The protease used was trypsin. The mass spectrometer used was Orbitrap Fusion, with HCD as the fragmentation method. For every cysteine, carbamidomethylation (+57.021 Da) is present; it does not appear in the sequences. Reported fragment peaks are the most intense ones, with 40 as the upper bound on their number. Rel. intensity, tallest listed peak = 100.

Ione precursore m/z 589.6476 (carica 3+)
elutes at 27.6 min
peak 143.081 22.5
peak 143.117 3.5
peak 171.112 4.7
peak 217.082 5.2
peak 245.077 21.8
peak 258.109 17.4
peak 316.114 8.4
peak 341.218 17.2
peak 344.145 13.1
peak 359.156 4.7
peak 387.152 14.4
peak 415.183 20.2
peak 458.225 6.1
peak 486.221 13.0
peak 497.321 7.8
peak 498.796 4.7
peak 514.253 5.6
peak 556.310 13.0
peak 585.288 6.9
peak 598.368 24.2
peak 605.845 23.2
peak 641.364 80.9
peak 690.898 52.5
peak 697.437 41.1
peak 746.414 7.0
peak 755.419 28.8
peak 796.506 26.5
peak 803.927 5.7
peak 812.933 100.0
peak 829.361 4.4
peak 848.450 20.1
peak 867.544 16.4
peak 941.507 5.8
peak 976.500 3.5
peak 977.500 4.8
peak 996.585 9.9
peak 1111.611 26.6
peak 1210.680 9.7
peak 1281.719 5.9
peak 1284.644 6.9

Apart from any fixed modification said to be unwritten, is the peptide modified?
None to report.

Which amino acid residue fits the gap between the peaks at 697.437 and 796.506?
Gap of 99.069 observed, consistent with residue mass 99.068 for valine (V).

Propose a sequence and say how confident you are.
AADEVAVDEAVVTRPPK
Match confidence: confident, 99%

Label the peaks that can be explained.
143.08 [b2], 171.11 [y3(2+)], 217.08 [int DE-CO], 245.08 [int DE], 258.11 [b3], 316.11 [int ADE], 341.22 [y3], 344.15 [int DEV], 359.16 [a4], 387.15 [b4], 415.18 [int ADEV], 458.23 [a5], 486.22 [b5], 497.32 [y4], 498.80 [y9(2+)], 556.31 [y10(2+)], 598.37 [y5], 605.85 [y11(2+)], 641.36 [y12(2+)], 690.90 [y13(2+)], 697.44 [y6], 746.41 [y14-H2O(2+)], 755.42 [y14(2+)], 796.51 [y7], 803.93 [y15-H2O(2+)], 812.93 [y15(2+)], 848.45 [y16(2+)], 867.54 [y8], 996.59 [y9], 1111.61 [y10], 1210.68 [y11], 1281.72 [y12]

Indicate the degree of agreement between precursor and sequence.
From the calculated m/z, 589.6476, an error of 0.0 ppm follows.

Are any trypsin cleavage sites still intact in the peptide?
None present.